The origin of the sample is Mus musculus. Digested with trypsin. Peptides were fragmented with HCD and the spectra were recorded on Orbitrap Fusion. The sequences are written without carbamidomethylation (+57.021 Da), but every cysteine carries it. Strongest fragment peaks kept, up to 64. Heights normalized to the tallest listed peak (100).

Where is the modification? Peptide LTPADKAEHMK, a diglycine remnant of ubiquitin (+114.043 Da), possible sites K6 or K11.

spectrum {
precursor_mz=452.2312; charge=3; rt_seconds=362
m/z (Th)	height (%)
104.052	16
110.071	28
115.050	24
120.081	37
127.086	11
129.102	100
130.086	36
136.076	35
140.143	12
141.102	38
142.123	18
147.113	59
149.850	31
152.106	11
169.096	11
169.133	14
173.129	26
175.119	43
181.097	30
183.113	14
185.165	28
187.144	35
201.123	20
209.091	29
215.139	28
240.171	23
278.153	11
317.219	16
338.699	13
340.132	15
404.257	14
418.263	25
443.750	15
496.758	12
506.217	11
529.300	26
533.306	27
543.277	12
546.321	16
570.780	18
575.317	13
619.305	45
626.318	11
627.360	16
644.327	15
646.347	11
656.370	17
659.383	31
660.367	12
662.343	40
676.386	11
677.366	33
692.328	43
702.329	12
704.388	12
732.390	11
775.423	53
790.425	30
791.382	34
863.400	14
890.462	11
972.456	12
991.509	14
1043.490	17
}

The modified residue is K6: LTPADK[+114.0429]AEHMK. The evidence from y1+ at 147.113 and y2+ at 278.153 fits K6 and not K11.

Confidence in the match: almost certain, 99%
Ions assigned:
imm. M 104.052
imm. H 110.071
y1-H2O+ 129.102
y1-NH3+ 130.086
y1+ 147.113
a2+ 187.144
b2+ 215.139
y2+ 278.153
y9++ 570.780
y7+ 972.456
y8+ 1043.490